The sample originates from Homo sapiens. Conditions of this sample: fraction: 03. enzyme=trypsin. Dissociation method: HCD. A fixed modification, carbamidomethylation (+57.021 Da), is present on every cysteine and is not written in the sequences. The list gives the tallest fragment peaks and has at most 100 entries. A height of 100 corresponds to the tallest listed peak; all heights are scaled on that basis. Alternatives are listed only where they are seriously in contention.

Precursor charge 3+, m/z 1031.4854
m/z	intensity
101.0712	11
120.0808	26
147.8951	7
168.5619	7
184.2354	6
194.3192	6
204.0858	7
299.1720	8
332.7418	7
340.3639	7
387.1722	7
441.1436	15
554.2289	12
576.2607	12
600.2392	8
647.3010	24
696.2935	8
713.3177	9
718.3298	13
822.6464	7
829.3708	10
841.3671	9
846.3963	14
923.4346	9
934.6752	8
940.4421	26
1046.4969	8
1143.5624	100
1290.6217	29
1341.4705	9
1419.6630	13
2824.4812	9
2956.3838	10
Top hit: QGGQGDGIQVNSQFQQEFPSLQAAGDQEK at M+1
Assignment confidence: strong
Next best: none
PTMs: none | Calculated mass: 3090.4279 Da | Intensity explained: 73% | Species: Homo sapiens | Neutral mass: 3091.434 Da (M+1 peak) | Stretches of unproven order: Q1-G7, N11-Q16, S20-L21, G25-K29
Ion assignments: y11+ = 1143.5624, y12+ = 1290.6217, imm. F = 120.0808, b10+ = 940.4421, y6+ = 647.3010, y8+ = 846.3963, y7+ = 718.3298, y13+ = 1419.6630, y5+ = 576.2607, a1+ = 101.0712, y8-NH3+ = 829.3708, b9+ = 841.3671, b8+ = 713.3177, b10-NH3+ = 923.4346, y10+ = 1046.4969, b7+ = 600.2392, int. GIQ = 299.1720, b8-NH3+ = 696.2935